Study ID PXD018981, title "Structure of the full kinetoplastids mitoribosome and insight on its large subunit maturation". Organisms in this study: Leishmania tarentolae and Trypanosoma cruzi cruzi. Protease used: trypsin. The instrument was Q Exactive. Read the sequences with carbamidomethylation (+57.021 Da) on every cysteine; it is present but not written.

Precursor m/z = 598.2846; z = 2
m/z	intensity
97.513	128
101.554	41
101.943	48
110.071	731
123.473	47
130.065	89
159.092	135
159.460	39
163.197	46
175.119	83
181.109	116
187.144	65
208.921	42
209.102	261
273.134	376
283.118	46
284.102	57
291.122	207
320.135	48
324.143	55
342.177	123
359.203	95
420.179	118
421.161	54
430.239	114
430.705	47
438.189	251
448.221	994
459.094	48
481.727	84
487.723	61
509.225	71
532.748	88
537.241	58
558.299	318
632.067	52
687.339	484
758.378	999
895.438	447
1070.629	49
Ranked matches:
- NWHAEGAAPSR (99%)
Chemical formula: C51H74N18O16
Theoretical neutral mass: 1194.5530 Da
Precursor mass error: +1.4 ppm
Backbone bonds with an ion: 7 of 10
Neutral mass: 1194.555 Da
Order not shown by the fragments: N1-W2, G6-A7, P9-S10
Marked peaks: 175.119 (y1) | 359.203 (y3) | 430.239 (y4) | 558.299 (y6) | 687.339 (y7) | 758.378 (y8) | 895.438 (y9) | 448.221 (y9 2+) | 438.189 (b3) | 509.225 (b4) | 342.177 (y3-NH3) | 532.748 (y10-NH3 2+) | 283.118 (b2-H2O) | 284.102 (b2-NH3) | 420.179 (b3-H2O) | 421.161 (b3-NH3) | 273.134 (a2) | 181.109 (int HA-CO) | 209.102 (int HA) | 324.143 (int WH) | 110.071 (immonium H) | 159.092 (immonium W)